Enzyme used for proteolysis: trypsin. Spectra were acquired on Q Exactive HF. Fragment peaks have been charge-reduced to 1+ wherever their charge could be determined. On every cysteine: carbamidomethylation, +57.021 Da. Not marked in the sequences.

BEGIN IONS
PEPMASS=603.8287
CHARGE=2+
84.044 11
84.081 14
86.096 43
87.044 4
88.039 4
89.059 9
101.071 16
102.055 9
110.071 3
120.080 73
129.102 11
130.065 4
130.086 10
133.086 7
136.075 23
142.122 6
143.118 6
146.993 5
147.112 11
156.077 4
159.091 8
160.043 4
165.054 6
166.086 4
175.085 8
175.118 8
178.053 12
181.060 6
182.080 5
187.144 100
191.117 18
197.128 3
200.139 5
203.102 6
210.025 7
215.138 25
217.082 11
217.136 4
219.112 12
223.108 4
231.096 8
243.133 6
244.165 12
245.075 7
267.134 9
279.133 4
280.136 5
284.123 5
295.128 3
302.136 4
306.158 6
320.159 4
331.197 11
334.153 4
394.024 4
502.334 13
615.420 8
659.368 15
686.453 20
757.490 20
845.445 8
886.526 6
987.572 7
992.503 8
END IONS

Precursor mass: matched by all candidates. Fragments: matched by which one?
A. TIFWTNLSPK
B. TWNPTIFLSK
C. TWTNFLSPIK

A

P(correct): 99%
Matched peaks: immonium K-NH3 84.08; immonium L/I 86.10; immonium F 120.08; y1-H2O 129.10; y1-NH3 130.09; y1 147.11; immonium W 159.09; a2 187.14; b2-H2O 197.13; b2 215.14; y2 244.17; FW-CO internal 306.16; y3 331.20; FW internal 334.15; y6 659.37; y7 845.45